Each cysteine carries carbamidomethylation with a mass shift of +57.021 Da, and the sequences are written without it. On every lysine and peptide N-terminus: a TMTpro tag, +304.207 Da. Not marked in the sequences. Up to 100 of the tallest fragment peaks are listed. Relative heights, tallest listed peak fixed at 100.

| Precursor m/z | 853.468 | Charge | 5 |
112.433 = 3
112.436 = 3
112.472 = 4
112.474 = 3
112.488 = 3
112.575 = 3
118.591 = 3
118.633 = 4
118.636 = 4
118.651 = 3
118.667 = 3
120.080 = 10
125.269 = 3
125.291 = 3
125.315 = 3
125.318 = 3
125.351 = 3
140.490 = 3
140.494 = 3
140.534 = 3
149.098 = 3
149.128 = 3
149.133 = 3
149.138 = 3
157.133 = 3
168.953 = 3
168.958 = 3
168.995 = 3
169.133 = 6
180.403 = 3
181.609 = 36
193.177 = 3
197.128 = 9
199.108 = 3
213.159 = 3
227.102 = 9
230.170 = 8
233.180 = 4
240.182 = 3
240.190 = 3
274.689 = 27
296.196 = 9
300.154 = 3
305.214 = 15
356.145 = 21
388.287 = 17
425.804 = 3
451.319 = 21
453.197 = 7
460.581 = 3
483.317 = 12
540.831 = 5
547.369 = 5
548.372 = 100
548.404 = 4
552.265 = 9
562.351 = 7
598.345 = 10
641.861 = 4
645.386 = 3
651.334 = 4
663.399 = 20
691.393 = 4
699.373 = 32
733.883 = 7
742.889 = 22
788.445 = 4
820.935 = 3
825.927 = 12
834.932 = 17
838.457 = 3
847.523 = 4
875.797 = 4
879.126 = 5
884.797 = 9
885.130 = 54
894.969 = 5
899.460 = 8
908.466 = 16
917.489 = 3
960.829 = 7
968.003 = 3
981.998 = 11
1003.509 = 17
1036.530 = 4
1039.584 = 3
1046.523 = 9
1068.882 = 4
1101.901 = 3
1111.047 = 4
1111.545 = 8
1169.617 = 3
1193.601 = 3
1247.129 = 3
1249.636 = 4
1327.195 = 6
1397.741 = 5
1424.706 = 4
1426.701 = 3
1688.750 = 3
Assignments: y2 = 548.372; b15^3+ = 885.130; b7^2+ = 699.373; y2^2+ = 274.689; b8^2+ = 742.889; y1 = 451.319; internal PEE = 356.145; y3 = 663.399; b18^3+ = 1003.509; b10^2+ = 834.932; b11^2+ = 908.466; cleaved tag = 305.214; b10-H2O^2+ = 825.927; b3^2+ = 483.317; b12^2+ = 981.998; b5^2+ = 598.345; imm(F) = 120.080; internal PV = 197.128; internal PVV = 296.196; internal PEEPV = 552.265; b13^2+ = 1046.523; internal PE = 227.102; b11-H2O^2+ = 899.460; b14^2+ iso1 = 1111.545; b8-H2O^2+ = 733.883; internal EK = 562.351; internal PEEP = 453.197; internal PV-CO = 169.133; b15^2+ = 1327.195; b4^2+ = 540.831; b7 = 1397.741; internal EEK = 691.393; b20^3+ = 1068.882; internal PEEPVV = 651.334; internal EEKP = 788.445; b14^2+ = 1111.047; y5 = 847.523; b6^2+ = 641.861; internal ALD = 300.154; internal PE-CO = 199.108; b2^2+ = 425.804; y3-H2O = 645.386; internal FEEK = 838.457; b16^3+ = 917.489; b21^3+ = 1101.901; internal VL = 213.159
Best candidate: KLDDDSDSPSFFEEKPEEPVVLALDPK (high, 99%)
Share of listed intensity explained: 71%
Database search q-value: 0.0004
Neutral mass: 4262.304 Da

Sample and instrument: Taxon: Homo sapiens. Experimental condition: material: Merkel cell carcinoma cells. The peptides result from digestion with trypsin. Data were collected with HCD fragmentation on Orbitrap Eclipse.